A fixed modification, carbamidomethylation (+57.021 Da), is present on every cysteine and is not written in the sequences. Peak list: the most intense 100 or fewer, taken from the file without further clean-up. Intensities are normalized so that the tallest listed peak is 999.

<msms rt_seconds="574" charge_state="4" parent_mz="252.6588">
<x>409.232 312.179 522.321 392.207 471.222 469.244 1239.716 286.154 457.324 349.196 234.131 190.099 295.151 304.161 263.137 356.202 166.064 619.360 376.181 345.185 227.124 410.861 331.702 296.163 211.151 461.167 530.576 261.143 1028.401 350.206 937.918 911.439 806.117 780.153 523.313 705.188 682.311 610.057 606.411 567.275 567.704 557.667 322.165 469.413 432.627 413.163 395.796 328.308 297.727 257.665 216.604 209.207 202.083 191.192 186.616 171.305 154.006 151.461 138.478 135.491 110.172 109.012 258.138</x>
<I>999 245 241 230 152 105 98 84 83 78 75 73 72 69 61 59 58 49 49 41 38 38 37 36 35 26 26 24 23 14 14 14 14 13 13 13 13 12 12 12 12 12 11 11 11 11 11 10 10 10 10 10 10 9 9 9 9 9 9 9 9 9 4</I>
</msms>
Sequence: IKFPLPHR [near certain]
PTMs: none
Formula: C49H78N14O9
Calculated mass: 1006.6076 Da
Error: -1.5 ppm
Matched intensity: 52%
Bonds covered: 4 of 7
Protein: Large ribosomal subunit protein eL20 (RPL18A, Q02543)
Location: 150-157
Order taken from the database: I1-F3, H7-R8
Assignments:
  186.616 b3-NH3²⁺
  295.151 y2-NH3
  312.179 y2
  392.207 y3-NH3
  409.232 y3
  522.321 y4
  619.360 y5

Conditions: Organism(s): Homo sapiens. Conditioned medium acetone-precipitated, or histones extracted by kit; DTT/iodoacetamide, trypsin digestion, C18 stage-tip desalting; nanoElute C18 gradient 2-35% acetonitrile; timsTOF Pro DDA-PASEF positive mode. Conditions of this sample: strain: HUVEC; method: timsTOF Pro DDA-PASEF positive mode, C18 nanoLC. Cleaved with trypsin.